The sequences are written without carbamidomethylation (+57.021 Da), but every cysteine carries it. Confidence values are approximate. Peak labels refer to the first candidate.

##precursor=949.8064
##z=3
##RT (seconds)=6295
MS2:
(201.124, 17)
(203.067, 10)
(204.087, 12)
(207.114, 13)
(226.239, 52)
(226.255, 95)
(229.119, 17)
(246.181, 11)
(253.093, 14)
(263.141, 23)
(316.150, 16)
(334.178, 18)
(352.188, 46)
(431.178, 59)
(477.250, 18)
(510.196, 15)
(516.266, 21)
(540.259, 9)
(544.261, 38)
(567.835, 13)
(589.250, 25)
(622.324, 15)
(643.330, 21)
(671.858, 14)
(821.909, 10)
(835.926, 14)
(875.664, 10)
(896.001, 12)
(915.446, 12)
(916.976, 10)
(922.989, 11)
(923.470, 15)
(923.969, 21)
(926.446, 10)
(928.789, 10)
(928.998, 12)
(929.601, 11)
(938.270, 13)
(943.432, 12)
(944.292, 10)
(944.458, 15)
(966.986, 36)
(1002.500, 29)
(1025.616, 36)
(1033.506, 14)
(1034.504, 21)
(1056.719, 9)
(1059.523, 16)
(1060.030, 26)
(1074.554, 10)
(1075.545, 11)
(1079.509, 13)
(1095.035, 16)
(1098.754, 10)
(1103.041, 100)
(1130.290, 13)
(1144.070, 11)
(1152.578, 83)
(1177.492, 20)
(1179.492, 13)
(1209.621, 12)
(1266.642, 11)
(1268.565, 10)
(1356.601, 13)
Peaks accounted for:
m/z 203.067: b2
m/z 316.150: b3
m/z 431.178: b4
m/z 516.266: a5
m/z 544.261: b5
m/z 643.330: b6
m/z 915.446: b9
m/z 923.470: y16^2+
m/z 923.969: y16^2+ 13C
m/z 966.986: y17^2+
m/z 1002.500: y18^2+
m/z 1025.616: y9
m/z 1059.523: y19^2+
m/z 1060.030: y19^2+ 13C
m/z 1103.041: y20^2+
m/z 1144.070: y21-NH3^2+
m/z 1152.578: y21^2+
m/z 1266.642: y23^2+
Peptide matches: {"SDLDIVSNASCTTNCLAPLAKVINDR": 0.90}
Calculated monoisotopic mass: 2846.3902 Da | Intensity explained: 42%

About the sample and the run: Material from Arabidopsis thaliana was analysed. Sample details: strain: Col-0; genotype: wild type; material: root; treatment: abscisic acid (ABA); dose: 50 µM; time: 0 min; extract: phosphopeptide enrichment (HAMMOC). Proteins were proteolysed with trypsin. Fragmentation: HCD; instrument: Q Exactive.